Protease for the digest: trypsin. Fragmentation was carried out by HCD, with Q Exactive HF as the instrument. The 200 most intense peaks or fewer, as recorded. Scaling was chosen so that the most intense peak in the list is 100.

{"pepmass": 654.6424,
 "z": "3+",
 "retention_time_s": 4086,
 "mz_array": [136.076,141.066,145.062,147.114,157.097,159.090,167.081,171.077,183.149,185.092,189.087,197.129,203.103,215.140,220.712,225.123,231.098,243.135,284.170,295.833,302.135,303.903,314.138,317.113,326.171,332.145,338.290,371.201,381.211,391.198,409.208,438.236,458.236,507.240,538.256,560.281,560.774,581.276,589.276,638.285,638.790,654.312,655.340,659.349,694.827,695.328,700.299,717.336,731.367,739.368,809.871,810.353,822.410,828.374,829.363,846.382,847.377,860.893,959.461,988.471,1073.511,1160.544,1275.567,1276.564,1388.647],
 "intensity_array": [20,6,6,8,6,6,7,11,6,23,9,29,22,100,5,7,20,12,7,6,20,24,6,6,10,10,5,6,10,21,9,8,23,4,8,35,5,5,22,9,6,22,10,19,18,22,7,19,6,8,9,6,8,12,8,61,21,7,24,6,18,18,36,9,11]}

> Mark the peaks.
- y1, 147.11
- y2, 284.17
- y3, 371.20
- y4, 458.24
- y5, 589.28
- y6, 717.34
- y7, 846.38
- y8, 959.46
- y9, 1073.51
- y10, 1160.54
- y11, 1275.57
- y11(2+), 638.29
- y12, 1388.65
- y12(2+), 694.83
- y14(2+), 809.87
- b2, 243.14
- y6-17, 700.30
- y7-18, 828.37
- y7-17, 829.36
- b2-18, 225.12
- b3-18, 326.17
- a2, 215.14
- int TT-18, 185.09
- int TT, 203.10
- int TE, 231.10
- int TTE-18, 314.14
- int TTE, 332.15
- y11(2+) iso1, 638.79
- y12(2+) iso1, 695.33
- y11 iso1, 1276.56

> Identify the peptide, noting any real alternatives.
ELTTEIDSNIEQMSSHK, near certain

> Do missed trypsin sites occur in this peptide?
No missed sites.

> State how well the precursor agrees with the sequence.
Calculated m/z 654.6422 implies an error of +0.3 ppm.

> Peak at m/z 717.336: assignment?
m/z: 717.336 | Ion: y6 | Description: the last 6 residues (QMSSHK), charge 1+